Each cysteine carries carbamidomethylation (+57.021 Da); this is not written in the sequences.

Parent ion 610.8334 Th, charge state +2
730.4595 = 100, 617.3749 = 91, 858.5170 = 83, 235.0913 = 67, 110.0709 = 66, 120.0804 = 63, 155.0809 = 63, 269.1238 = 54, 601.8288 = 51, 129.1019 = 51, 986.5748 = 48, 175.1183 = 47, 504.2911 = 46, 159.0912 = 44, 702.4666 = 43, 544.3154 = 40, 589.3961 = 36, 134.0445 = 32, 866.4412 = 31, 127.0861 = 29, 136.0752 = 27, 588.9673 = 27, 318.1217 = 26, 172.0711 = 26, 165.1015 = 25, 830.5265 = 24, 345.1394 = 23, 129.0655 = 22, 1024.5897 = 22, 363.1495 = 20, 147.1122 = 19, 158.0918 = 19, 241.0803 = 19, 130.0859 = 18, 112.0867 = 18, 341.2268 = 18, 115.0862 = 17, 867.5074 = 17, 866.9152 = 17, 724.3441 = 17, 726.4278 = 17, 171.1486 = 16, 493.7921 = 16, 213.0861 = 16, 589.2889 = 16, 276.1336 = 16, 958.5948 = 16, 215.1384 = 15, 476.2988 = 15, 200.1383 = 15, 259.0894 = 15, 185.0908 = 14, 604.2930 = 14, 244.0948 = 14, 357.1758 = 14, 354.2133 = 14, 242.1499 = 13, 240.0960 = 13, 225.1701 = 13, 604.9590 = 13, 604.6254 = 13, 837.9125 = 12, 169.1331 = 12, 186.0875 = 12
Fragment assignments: 730.4595 -> b6 | 617.3749 -> b5 | 858.5170 -> b7 | 235.0913 -> y2 | 601.8288 -> precursor-H2O++ | 986.5748 -> b8 | 504.2911 -> b4 | 702.4666 -> a6 | 544.3154 -> b9++ | 134.0445 -> y1 | 136.0752 -> Imm-Y | 830.5265 -> a7 | 345.1394 -> y3-H2O | 363.1495 -> y3 | 112.0867 -> Imm-R-NH3 | 341.2268 -> b3 | 493.7921 -> b8++ | 476.2988 -> a4 | 604.2930 -> y5
Leading candidate: RLAYLLQQTD
Conf.: 99%
Modified residues: none; Precursor error: -3.1 ppm; Intensity explained: 42%; Measured neutral mass: 1219.652 Da

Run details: Material from Homo sapiens was analysed. Sample conditions: strain: Expi293F; material: purified recombinant PBAF complex bound to acetylated nucleosome; treatment: DSS cross-linking with ADP-BeF3. For digestion, trypsin was used. Spectra were recorded on Q Exactive using HCD fragmentation.